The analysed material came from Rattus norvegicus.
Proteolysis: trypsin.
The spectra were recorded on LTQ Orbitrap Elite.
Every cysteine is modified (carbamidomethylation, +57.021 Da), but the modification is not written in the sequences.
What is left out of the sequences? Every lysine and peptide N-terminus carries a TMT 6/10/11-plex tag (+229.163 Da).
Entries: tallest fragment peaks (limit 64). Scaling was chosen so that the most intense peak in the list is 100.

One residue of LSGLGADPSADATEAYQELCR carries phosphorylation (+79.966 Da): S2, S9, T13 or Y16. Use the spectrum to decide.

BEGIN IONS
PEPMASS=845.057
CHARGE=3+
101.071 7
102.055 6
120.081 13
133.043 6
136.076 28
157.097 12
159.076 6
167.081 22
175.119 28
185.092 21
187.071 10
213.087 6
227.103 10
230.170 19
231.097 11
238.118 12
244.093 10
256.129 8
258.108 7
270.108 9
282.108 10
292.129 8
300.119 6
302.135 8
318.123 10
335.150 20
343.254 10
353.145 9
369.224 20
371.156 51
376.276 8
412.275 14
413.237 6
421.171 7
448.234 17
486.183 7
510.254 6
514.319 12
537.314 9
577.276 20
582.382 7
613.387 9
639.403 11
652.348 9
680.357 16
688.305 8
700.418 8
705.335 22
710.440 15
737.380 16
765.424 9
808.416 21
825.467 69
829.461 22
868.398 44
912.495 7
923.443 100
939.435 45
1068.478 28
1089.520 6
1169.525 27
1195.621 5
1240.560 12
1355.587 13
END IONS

The peptide is LS[Phospho]GLGADPSADATEAYQELCR, with the modification on S2. There is a fit between b4 at 680.357, b6 at 808.416 and b7 at 923.443 and S2, and none between b4 at 680.357, b6 at 808.416 and b7 at 923.443 and S9. The modification must be on S2, not on T13, to fit b6 at 808.416, b7 at 923.443 and y9 at 1169.525. Ion(s) y6 at 868.398, b7 at 923.443 and y7 at 939.435: match for S2, no match for Y16.

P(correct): 99%
Explained peaks: 101.071 (Imm-Q), 102.055 (Imm-E), 133.043 (Imm-C(cam)), 136.076 (Imm-Y), 157.097 (int(PS-CO)), 159.076 (int(SA)), 167.081 (int(PS-H2O)), 175.119 (y1), 185.092 (int(PS)), 187.071 (int(AD)), 213.087 (int(DP)), 230.170 (cleaved tag), 231.097 (int(TE)), 238.118 (int(PSA-H2O)), 244.093 (int(GAD)), 256.129 (int(PSA)), 258.108 (int(QE)), 282.108 (int(DPS-H2O)), 292.129 (int(YQ)), 300.119 (int(DPS)), 302.135 (int(ATE)), 318.123 (y2-NH3), 335.150 (y2), 343.254 (b1), 371.156 (int(ADPS)), 412.275 (b2-H3PO4), 421.171 (int(YQE)), 448.234 (y3), 510.254 (b2), 577.276 (y4), 582.382 (b4-H3PO4), 639.403 (b5-H3PO4), 680.357 (b4), 688.305 (y5-NH3), 705.335 (y5), 710.440 (b6-H3PO4), 737.380 (b5), 808.416 (b6), 825.467 (b7-H3PO4), 868.398 (y6), 923.443 (b7), 939.435 (y7), 1068.478 (y8), 1089.520 (b9-H2O), 1169.525 (y9), 1195.621 (b11-H3PO4), 1240.560 (y10), 1355.587 (y11)